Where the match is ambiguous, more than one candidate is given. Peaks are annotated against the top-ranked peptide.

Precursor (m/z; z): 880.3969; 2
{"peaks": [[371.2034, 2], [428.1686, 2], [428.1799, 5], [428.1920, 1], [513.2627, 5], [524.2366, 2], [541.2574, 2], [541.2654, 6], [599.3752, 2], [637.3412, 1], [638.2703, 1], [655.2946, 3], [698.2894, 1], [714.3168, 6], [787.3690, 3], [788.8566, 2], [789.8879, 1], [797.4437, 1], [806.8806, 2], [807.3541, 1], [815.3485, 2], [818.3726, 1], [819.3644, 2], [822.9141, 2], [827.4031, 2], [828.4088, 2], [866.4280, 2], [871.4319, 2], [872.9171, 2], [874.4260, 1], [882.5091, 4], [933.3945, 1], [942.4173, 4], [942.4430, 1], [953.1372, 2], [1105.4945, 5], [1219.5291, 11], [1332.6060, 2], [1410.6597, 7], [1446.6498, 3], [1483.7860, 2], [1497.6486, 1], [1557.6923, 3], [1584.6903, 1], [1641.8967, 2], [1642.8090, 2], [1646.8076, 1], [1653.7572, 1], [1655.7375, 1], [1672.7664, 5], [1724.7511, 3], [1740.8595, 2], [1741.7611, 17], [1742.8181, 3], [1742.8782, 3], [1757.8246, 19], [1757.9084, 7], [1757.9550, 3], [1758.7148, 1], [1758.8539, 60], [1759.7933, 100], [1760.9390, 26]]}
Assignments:
m/z 371.2034: y3
m/z 714.3168: y6
m/z 827.4031: y7
m/z 942.4173: y8
m/z 1105.4945: y9
m/z 1219.5291: y10
m/z 1332.6060: y11
m/z 1446.6498: y12
m/z 1672.7664: y14
m/z 428.1799: b4
m/z 541.2654: b5
m/z 655.2946: b6
m/z 818.3726: b7
m/z 933.3945: b8
m/z 807.3541: b14^2
m/z 1557.6923: y13-H2O
m/z 1655.7375: y14-NH3
m/z 524.2366: b5-NH3
m/z 638.2703: b6-NH3
m/z 1759.7933: precursor
Call: SPENINYDLNNDSHK [99%]
PTMs: none; Chemical formula: C73H110N22O29; Monoisotopic mass: 1758.7809 Da; Mass error: -0.9 ppm; Intensity explained: 45%; Bond coverage: 10 of 14; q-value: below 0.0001; Residues the ladder does not order: P2-E3, N10-D12, S13-H14

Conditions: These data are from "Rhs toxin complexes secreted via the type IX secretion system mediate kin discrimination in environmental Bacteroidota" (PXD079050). The sample was prepared from Chryseobacterium nematophagum. Sample conditions: material: culture supernatant (secreted proteins); time: overnight culture; extract: TCA precipitation. The sample was digested using trypsin. The instrument in this experiment was timsTOF HT.